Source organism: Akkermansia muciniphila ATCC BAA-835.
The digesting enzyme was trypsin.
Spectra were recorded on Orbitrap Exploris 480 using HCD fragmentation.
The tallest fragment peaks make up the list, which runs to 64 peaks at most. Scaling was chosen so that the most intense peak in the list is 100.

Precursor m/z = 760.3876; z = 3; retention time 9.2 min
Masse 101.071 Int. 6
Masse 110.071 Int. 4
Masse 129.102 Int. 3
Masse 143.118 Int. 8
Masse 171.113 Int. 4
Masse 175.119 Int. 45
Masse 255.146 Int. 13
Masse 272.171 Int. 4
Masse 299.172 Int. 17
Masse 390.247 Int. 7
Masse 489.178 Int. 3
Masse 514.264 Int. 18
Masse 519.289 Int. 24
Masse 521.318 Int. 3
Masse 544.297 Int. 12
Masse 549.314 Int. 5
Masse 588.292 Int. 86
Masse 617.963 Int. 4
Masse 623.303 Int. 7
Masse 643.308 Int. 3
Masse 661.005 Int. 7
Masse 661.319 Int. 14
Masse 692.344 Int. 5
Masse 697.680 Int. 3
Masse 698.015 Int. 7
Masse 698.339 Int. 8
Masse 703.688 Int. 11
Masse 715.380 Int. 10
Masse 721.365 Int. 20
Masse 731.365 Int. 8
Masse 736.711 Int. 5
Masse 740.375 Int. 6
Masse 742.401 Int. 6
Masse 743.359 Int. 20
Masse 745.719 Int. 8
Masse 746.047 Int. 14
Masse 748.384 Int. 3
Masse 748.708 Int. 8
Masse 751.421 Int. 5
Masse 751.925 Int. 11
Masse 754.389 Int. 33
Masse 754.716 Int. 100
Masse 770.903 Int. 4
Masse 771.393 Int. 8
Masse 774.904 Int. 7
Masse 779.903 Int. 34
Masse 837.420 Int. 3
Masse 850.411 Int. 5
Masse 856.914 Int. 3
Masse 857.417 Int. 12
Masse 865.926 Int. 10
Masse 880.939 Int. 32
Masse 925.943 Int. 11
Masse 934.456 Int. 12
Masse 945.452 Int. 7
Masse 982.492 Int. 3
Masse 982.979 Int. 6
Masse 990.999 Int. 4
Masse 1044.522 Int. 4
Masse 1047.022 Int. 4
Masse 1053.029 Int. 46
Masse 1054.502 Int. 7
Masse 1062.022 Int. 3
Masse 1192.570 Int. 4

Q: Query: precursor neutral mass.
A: 2278.141 Da, found by subtracting 1.00728 from the m/z and multiplying the difference by 3.

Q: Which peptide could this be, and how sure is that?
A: AVQLHGDEGRETVRPDESKR
Probability: 99%
Could also be: none in contention

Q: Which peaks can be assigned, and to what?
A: parent-NH3+++ (754.716), b19++ (1053.029), y1 (175.119), y13++ (779.903), parent-H2O+++ (754.389), b16++ (880.939), y4 (519.289), b7 (721.365), b3 (299.172), y9++ (544.297), y16++ (934.456), y15-NH3++ (857.417), y16-NH3++ (925.943), y18+++ (703.688), y15++ (865.926), y12++ (715.380), y13-NH3++ (771.393), y6 (731.365), a2 (143.118), y3 (390.247), b14++ (774.904), b17++ (945.452), y17+++ (661.005), imm Q (101.071), b5 (549.314), y19+++ (736.711), b8 (850.411), b11 (1192.570), y13-H2O++ (770.903), b2 (171.113), imm H (110.071), y17++ (990.999), y15-H2O++ (856.914), a5 (521.318), y14++ (837.420), y17-NH3++ (982.492)